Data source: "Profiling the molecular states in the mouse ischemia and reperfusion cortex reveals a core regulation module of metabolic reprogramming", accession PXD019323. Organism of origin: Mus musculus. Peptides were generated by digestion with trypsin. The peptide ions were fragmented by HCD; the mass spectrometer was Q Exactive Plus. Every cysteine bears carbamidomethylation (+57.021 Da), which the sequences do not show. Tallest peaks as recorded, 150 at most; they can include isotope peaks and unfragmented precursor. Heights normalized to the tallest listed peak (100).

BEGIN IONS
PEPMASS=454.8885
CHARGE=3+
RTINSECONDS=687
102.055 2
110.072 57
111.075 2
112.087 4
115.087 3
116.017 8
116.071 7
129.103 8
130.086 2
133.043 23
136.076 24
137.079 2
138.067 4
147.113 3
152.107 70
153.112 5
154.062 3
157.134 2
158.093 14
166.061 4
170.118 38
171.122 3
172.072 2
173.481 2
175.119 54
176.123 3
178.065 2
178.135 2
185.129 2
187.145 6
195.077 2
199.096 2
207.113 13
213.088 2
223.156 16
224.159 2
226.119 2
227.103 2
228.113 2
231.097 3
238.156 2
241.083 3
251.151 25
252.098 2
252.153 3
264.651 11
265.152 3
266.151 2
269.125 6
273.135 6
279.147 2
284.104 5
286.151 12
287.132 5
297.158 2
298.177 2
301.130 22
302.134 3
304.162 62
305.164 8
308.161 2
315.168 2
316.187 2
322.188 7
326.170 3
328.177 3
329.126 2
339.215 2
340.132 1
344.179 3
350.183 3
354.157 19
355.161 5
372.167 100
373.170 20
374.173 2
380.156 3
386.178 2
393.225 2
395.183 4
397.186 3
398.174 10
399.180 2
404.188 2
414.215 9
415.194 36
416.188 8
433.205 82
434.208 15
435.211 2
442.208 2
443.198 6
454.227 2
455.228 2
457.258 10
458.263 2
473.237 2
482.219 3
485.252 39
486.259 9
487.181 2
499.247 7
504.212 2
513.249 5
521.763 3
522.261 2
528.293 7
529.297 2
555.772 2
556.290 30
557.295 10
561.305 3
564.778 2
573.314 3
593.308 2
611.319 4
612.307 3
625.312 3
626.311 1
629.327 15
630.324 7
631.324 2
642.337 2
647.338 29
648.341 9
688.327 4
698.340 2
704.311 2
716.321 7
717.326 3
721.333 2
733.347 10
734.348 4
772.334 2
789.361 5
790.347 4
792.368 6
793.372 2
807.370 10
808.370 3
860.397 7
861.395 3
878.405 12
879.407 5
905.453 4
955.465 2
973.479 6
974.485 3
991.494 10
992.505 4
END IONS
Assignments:
  175.119 y1
  304.162 y2
  433.205 y3
  647.338 y4
  807.370 y5
  404.188 y5²⁺
  878.405 y6
  991.494 y7
  564.778 y8²⁺
  372.167 b3
  485.252 b4
  556.290 b5
  716.321 b6
  158.093 y1-NH3
  286.151 y2-H2O
  287.132 y2-NH3
  415.194 y3-H2O
  629.327 y4-H2O
  315.168 y4-H2O²⁺
  789.361 y5-H2O
  790.347 y5-NH3
  395.183 y5-H2O²⁺
  860.397 y6-H2O
  973.479 y7-H2O
  555.772 y8-H2O²⁺
  354.157 b3-H2O
  207.113 a2
  457.258 a4
  528.293 a5
  688.327 a6
  157.134 internal-LA-CO
  185.129 internal-LA
  223.156 internal-HL-CO
  251.151 internal-HL
  273.135 internal-YH-CO
  301.130 internal-YH
  322.188 internal-HLA
  414.215 internal-YHL
  482.219 internal-HLAC
  504.212 internal-CK[hydroxyisobutyryl]E
  102.055 Imm-E
  110.072 Imm-H
  112.087 Imm-R-NH3
  133.043 Imm-C(cam)
  136.076 Imm-Y
  111.075 Imm-H isotope
  137.079 Imm-Y isotope
  176.123 y1 isotope
  224.159 internal-HL-CO isotope
  252.153 internal-HL isotope
  302.134 internal-YH isotope
  305.164 y2 isotope
  355.161 b3-H2O isotope
  373.170 b3 isotope
  374.173 b3 2nd isotope
  434.208 y3 isotope
  435.211 y3 2nd isotope
  458.263 a4 isotope
  486.259 b4 isotope
  529.297 a5 isotope
  557.295 b5 isotope
  648.341 y4 isotope
  717.326 b6 isotope
  808.370 y5 isotope
  861.395 y6-H2O isotope
  879.407 y6 isotope
  974.485 y7-H2O isotope
  992.505 y7 isotope
Putative peptide: AYHLACK[hydroxyisobutyryl]EER
Conf.: probable, 90%
Modified residues: hydroxyisobutyrylation on K7
Calculated monoisotopic mass: 1361.6398 Da
Matched intensity: 71%
Cleavages seen: 8 of 9
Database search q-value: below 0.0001
Protein: Protein kinase C and casein kinase substrate in neurons protein 1 (Pacsin1, Q61644)
Species: Mus musculus
Precursor neutral mass: 1361.644 Da
Order not fixed by the main ion series: A1-Y2